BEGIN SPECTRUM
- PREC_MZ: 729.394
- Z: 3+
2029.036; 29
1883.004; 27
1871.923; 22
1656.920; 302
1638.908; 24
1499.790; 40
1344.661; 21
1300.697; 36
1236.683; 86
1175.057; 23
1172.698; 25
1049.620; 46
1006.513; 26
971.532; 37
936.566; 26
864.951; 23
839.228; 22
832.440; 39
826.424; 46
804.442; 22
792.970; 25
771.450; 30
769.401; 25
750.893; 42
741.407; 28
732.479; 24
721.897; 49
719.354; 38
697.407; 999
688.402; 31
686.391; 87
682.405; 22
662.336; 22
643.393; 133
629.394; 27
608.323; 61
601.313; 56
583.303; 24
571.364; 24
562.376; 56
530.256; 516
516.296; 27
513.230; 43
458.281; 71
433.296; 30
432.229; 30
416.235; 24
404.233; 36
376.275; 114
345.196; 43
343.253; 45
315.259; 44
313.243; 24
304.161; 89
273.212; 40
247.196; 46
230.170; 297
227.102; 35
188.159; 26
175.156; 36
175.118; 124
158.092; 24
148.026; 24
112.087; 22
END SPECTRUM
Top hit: [TMT6plex]-IDLDK[TMT6plex]ELQQDPEER, probability 0.99
Molecular formula: C88[13C]8H158N22[15N]2O33; Cleavages seen: 10 of 13; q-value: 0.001; Protein match: Serine/threonine-protein phosphatase 4 regulatory subunit 1 (Ppp4r1, Q8K2V1); Location: 467-480; Species: Mus musculus; Neutral mass: 2185.160 Da
Interpreted peaks: imm. R-NH3 = 112.087 | y1-NH3 = 158.092 | y1 = 175.118 | tag ion = 230.170 | y2 = 304.161 | a1 = 315.259 | b1 = 343.253 | b2 = 458.281 | y4-NH3 = 513.230 | y4 = 530.256 | b3 = 571.364 | b7^2 = 643.393 | b4 = 686.391 | y10^2 = 750.893 | b9^2 = 771.450 | y12^2 = 864.951 | b6 = 1172.698 | b10-H2O = 1638.908 | b10 = 1656.920 | b12 = 1883.004

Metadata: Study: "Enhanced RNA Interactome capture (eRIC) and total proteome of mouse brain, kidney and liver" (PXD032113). Taxonomy: Mus musculus. Sample conditions: strain: C57BL/6J; genotype: wild type. The protein sample was treated with trypsin for digestion. Mass spectrometer used: Orbitrap Fusion Lumos.